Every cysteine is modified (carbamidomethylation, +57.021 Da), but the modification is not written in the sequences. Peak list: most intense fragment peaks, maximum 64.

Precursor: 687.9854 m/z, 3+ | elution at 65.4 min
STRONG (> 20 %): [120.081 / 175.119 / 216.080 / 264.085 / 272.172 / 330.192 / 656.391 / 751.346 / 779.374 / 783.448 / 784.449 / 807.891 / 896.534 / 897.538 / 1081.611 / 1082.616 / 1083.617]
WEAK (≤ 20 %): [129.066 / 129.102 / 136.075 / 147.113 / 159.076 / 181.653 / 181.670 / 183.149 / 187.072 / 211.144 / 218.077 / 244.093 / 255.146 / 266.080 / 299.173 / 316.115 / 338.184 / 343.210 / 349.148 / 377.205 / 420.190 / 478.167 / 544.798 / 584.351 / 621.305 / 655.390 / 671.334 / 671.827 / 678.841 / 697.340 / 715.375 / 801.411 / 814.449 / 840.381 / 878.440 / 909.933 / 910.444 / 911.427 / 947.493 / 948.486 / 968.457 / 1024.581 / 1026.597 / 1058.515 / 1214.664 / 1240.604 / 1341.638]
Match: AGDGFICTSGKGEELYTEK - 99%
Mods: only the fixed ones
Monoisotopic mass: 2060.9361 Da
Error: -0.8 ppm
Source protein: F420-dependent glucose-6-phosphate dehydrogenase (fgd1, P9WNE1)
Protein positions: 188-206
Residues the ladder does not order: A1-G2, G4-F5, S9-K11, E13-Y16, T17-E18
Fragment annotation:
- y1, 147.113
- y3, 377.205
- y7, 911.427
- y8, 968.457
- y11, 1240.604
- y12^2+, 671.334
- y13^2+, 751.346
- y14^2+, 807.891
- y16^2+, 909.933
- b2, 129.066
- b3, 244.093
- y1-H2O, 129.102
- immonium F, 120.081
- immonium Y, 136.075
Looks chimeric with: CMGGAIQAQLAPR [z=2] - y1 175.119, y2 272.172, y3 343.210, y5 584.351, y6 655.390, y7 783.448, y8 896.534, y11 1081.611

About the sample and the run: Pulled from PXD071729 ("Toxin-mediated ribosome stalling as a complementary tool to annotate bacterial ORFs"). organism=Mycobacterium tuberculosis H37Rv. The peptides come from proteins digested with trypsin. Spectrometer: Orbitrap Eclipse.